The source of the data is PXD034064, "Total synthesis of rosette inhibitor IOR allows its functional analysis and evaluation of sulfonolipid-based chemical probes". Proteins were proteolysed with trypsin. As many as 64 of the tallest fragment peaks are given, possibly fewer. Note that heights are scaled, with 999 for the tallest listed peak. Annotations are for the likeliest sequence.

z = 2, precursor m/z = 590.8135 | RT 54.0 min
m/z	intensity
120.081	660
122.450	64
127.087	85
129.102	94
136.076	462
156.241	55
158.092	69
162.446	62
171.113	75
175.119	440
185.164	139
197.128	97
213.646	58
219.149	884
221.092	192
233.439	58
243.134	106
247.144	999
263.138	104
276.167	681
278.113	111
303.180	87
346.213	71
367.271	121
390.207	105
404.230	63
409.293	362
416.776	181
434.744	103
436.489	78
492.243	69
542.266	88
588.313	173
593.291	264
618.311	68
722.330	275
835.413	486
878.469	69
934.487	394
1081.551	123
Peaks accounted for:
y1 175.119
y2 276.167
y4 492.243
y5 593.291
y6 722.330
y7 835.413
y8 934.487
y9 1081.551
b2 247.144
b3 346.213
y1-NH3 158.092
a2 219.149
internal LE 243.134
Imm-F 120.081
Candidates:
1. VFVLETTDTR | 0.99
PTMs: none | Molecular formula: C52H85N13O18 | Error: -0.9 ppm | Cleavages seen: 8 of 9 | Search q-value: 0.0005